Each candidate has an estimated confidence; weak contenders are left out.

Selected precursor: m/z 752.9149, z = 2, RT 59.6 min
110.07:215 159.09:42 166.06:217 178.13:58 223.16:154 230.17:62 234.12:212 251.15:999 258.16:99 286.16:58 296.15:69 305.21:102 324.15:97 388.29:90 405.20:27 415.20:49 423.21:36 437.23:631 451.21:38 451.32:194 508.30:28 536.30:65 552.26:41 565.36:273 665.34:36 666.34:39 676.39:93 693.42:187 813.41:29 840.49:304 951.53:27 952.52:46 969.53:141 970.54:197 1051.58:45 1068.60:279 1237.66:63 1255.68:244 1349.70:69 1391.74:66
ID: LHWVEFQNK[TMTpro]
How sure: very strong, 99%
Other candidates: none in contention
Modifications: a TMTpro tag on K9; Calculated monoisotopic mass: 1503.8159 Da; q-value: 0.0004; Order taken from the database: none
Peak identities: 251.15 -> b2, 437.23 -> b3, 840.49 -> y4, 1068.60 -> y6, 565.36 -> y2, 110.07 -> immonium H, 451.32 -> y1, 693.42 -> y3, 223.16 -> a2, 969.53 -> y5, 305.21 -> cleaved tag, 258.16 -> int(WV-CO), 324.15 -> int(HW), 676.39 -> y3-NH3, 296.15 -> int(HW-CO), 1391.74 -> y8, 536.30 -> b4, 1237.66 -> y7-NH3, 286.16 -> int(WV), 415.20 -> int(WVE), 1051.58 -> y6-NH3, 159.09 -> immonium W, 552.26 -> int(HWVE), 423.21 -> int(HWV), 665.34 -> b5, 508.30 -> a4, 951.53 -> y5-H2O

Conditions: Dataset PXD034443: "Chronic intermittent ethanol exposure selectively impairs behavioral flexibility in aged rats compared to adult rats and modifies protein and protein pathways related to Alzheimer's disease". Taxonomy: Rattus norvegicus. Sample details: material: hippocampus; time: young adult (8 weeks old at start); tmt mix: ethanol gavage and water gavage rats; fraction: 4. Digestion enzyme: trypsin. The mass spectrometer was Q Exactive HF.